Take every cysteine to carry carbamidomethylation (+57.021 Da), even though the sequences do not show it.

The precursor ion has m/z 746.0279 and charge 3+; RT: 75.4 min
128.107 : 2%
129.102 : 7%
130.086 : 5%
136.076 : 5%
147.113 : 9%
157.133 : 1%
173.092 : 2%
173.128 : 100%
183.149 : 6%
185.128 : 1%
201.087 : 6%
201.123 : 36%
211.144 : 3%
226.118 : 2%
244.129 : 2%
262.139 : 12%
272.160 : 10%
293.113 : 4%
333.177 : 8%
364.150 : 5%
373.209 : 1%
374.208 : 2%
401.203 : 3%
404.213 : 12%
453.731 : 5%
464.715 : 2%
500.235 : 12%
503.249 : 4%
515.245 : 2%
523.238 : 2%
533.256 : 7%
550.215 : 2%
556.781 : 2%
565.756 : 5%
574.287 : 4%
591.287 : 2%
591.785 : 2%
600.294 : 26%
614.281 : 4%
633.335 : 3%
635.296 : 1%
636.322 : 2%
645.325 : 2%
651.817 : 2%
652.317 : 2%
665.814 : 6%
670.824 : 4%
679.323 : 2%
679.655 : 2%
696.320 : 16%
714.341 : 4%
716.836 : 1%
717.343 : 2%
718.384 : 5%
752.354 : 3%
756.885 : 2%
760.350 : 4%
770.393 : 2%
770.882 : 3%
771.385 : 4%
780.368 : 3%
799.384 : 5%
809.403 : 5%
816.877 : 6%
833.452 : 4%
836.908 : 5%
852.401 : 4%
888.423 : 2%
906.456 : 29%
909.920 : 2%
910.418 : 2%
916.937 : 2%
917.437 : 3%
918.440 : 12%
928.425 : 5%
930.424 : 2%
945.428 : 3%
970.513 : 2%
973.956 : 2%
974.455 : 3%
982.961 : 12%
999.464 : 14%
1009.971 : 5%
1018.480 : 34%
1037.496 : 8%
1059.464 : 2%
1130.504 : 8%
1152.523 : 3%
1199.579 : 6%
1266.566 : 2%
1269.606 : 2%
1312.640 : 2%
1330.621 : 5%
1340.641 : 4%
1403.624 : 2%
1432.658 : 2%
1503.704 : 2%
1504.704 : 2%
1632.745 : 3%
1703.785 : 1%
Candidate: SLAEYIRHNDMPIYEAADK
Estimated confidence: 99%
Theoretical neutral mass: 2235.0630 Da | Mass error: -0.5 ppm | Intensity explained: 78% | Backbone bonds with an ion: 17 of 18 | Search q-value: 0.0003 | Residues whose order the peaks leave open: S1-L2
Fragment ions:
m/z 129.102: y1-H2O
m/z 130.086: y1-NH3
m/z 136.076: immonium Y
m/z 147.113: y1
m/z 157.133: internal LA-CO
m/z 173.092: internal AE-CO
m/z 173.128: a2
m/z 183.149: internal PI-CO
m/z 185.128: internal LA
m/z 201.087: internal AE
m/z 201.123: b2
m/z 211.144: internal PI
m/z 244.129: y2-H2O
m/z 262.139: y2
m/z 272.160: b3
m/z 293.113: internal EY
m/z 333.177: y3
m/z 364.150: internal AEY
m/z 373.209: a4
m/z 374.208: internal PIY
m/z 401.203: b4
m/z 404.213: y4
m/z 453.731: y8 2+
m/z 503.249: internal PIYE
m/z 515.245: y5-H2O
m/z 523.238: internal RHND
m/z 533.256: y5
m/z 574.287: internal PIYEA
m/z 591.287: b10-H2O 2+
m/z 591.785: b10-NH3 2+
m/z 600.294: b10 2+
m/z 645.325: internal PIYEAA
m/z 665.814: b11 2+
m/z 679.323: y17 3+
m/z 679.655: y17 3+ 13C
m/z 696.320: y6
m/z 714.341: b12 2+
m/z 770.882: b13 2+
m/z 771.385: b13 2+ 13C
m/z 780.368: y13 2+
m/z 809.403: y7
m/z 833.452: b7
m/z 836.908: y14 2+
m/z 906.456: y8
m/z 909.920: y15-NH3 2+
m/z 910.418: y15-NH3 2+ 13C
m/z 916.937: b15 2+
m/z 917.437: b15 2+ 13C
m/z 918.440: y15 2+
m/z 970.513: b8
m/z 973.956: y16-H2O 2+
m/z 974.455: y16-NH3 2+
m/z 982.961: y16 2+
m/z 1009.971: y17-NH3 2+
m/z 1018.480: y17 2+
m/z 1037.496: y9
m/z 1152.523: y10
m/z 1199.579: b10
m/z 1266.566: y11
m/z 1330.621: b11
m/z 1403.624: y12

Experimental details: Cleavage enzyme: trypsin. Fragmentation was carried out by HCD, with Orbitrap Exploris 480 as the instrument.